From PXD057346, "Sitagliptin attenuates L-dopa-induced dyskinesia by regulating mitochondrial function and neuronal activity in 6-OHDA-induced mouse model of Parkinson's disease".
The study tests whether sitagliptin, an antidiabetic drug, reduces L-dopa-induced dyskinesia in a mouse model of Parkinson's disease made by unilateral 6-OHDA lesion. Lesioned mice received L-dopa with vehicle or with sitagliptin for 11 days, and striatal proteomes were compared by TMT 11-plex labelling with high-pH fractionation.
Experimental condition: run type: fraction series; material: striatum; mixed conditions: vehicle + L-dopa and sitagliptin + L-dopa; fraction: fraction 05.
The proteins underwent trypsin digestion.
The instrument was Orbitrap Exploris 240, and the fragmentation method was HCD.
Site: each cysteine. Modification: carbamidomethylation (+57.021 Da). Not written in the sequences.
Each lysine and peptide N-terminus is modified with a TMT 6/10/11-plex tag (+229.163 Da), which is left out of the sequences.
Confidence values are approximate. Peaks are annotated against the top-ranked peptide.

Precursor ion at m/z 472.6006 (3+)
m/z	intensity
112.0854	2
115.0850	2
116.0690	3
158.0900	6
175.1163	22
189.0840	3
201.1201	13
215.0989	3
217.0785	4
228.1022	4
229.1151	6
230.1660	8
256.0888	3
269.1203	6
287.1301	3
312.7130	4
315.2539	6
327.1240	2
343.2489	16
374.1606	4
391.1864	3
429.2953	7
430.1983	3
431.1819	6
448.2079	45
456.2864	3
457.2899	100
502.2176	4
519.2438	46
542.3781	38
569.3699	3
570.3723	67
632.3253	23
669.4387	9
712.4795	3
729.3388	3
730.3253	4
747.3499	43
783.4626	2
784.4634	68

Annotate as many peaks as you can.
- 175.1163: y1 +R
- 391.1864: y3 +SE
- 448.2079: y4 +G
- 519.2438: y5 +A
- 632.3253: y6 +L
- 747.3499: y7 +D
- 343.2489: b1 +L
- 457.2899: b2 +N
- 570.3723: b3 +L
- 669.4387: b4 +V
- 784.4634: b5 +D
- 158.0900: y1-NH3
- 287.1301: y2-NH3
- 374.1606: y3-NH3
- 430.1983: y4-H2O
- 431.1819: y4-NH3
- 502.2176: y5-NH3
- 729.3388: y7-H2O
- 730.3253: y7-NH3
- 315.2539: a1
- 429.2953: a2
- 542.3781: a3
- 189.0840: internal SE-CO
- 201.1201: internal DL-CO
- 215.0989: internal VD
- 217.0785: internal SE
- 229.1151: internal DL
- 112.0854: immonium R-NH3
- 230.1660: whole tag

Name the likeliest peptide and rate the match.
LNLVDLAGSER
Confidence: probable
Competing matches: INLVDLAGSER (outside chance)
These differ only by I and L, which have the same mass.

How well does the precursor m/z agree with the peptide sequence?
The theoretical value, m/z 472.6067, yields a relative error of -12.9 ppm.

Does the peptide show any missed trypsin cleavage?
The peptide contains none.

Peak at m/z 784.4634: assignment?
m/z 784.4634 is due to b5, that is, the first 5 residues (LNLVD), charge 1+.